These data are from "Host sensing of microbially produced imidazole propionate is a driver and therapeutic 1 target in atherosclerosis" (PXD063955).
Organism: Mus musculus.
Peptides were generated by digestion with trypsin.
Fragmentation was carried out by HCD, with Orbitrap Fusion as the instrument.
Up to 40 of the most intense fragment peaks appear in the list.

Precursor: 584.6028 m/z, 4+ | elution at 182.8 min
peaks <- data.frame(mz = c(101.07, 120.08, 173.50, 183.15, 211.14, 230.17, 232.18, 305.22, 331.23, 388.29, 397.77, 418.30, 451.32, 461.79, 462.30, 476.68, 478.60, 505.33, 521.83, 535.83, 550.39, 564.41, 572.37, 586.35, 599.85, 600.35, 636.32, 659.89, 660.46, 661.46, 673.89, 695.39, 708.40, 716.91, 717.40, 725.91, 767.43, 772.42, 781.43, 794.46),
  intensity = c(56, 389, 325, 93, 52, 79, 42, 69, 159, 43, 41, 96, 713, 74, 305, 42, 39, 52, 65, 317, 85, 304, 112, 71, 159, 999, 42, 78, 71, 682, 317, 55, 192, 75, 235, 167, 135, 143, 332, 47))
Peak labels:
451.32  y1 +K[TMTpro]
564.41  y2 +L
661.46  y3 +P
331.23  y3²⁺
397.77  b2²⁺ +[TMTpro]-GK[TMTpro]
462.30  b3²⁺ +E
535.83  b4²⁺ +F
600.35  b5²⁺ +E
673.89  b6²⁺ +F
717.40  b7²⁺ +S
781.43  b8²⁺ +Q
708.40  b7-H2O²⁺
772.42  b8-H2O²⁺
183.15  int LP-CO
211.14  int LP
101.07  imm. Q
120.08  imm. F
305.22  intact tag
Best candidate: [TMTpro]-GK[TMTpro]EFEFSQLPLK[TMTpro], 0.99
Elemental formula: C91[13C]21H178N18[15N]6O28; Backbone bonds with an ion: 10 of 11; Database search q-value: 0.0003; Taxon: Mus musculus; Precursor neutral mass: 2334.382 Da